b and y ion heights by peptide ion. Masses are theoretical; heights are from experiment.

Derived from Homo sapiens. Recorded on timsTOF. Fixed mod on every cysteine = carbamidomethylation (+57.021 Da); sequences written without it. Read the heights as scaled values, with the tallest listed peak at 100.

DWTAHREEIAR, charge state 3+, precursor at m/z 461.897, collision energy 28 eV
302.114   35 b2
359.240   25 y3
488.283   34 y4
491.265   51 y8^2+
541.789   100 y9^2+
617.325   19 y5
634.828   46 y10^2+

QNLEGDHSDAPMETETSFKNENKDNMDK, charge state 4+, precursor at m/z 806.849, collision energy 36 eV
356.193   42 b3
485.235   52 b4
507.223   7 y4
657.284   39 b6
785.862   77 y13^2+
900.907   42 y15^2+
993.431   15 y8
995.410   100 b18^2+
1030.949   65 y17^2+
1079.475   40 y18^2+
1114.994   99 y19^2+
1116.479   35 b20^2+
1235.568   27 y10

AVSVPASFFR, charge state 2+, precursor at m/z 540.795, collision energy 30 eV
258.145   100 b3
556.288   41 y4
627.325   48 y5
724.378   97 y6
910.478   78 y8

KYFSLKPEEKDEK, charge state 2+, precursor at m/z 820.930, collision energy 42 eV
276.155   100 y2
439.234   61 b3
648.320   98 y5
767.445   46 b6
874.415   41 y7
1002.510   46 y8

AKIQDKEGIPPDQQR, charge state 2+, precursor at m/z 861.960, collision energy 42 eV
313.223   73 b3
431.236   100 y3
441.282   19 b4
546.263   69 y4
556.309   82 b5
643.316   75 y5
684.404   27 b6
740.369   69 y6
813.446   54 b7
853.453   73 y7
910.474   97 y8
983.552   67 b9
1282.639   21 y11

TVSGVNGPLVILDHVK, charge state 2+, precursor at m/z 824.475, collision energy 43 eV
246.181   80 y2
345.177   88 b4
383.240   34 y3
611.351   65 y5
724.435   89 y6
823.504   27 y7
825.446   100 b9
936.588   11 y8
1033.641   48 y9
1090.662   97 y10

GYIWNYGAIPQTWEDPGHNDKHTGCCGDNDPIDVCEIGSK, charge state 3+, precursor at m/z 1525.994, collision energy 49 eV
792.392   79 y7
925.420   65 b8
1038.504   65 b9
1117.556   84 y10
1391.584   100 y25^2+
1461.653   31 y13
1529.653   99 b26^2+

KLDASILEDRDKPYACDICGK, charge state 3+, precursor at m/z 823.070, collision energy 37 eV
357.213   58 b3
364.165   54 y3
428.250   78 b4
477.249   99 y4
542.234   100 y9^2+
592.276   51 y5
606.281   21 y10^2+
628.366   54 b6
628.828   54 b11^2+
663.794   65 y11^2+
692.875   72 b12^2+
741.845   54 y12^2+
752.307   56 y6
920.422   78 y15^2+
938.467   70 b16^2+
976.964   62 y16^2+
1055.998   20 y18^2+
1083.460   37 y9
1113.512   63 y19^2+
1211.555   8 y10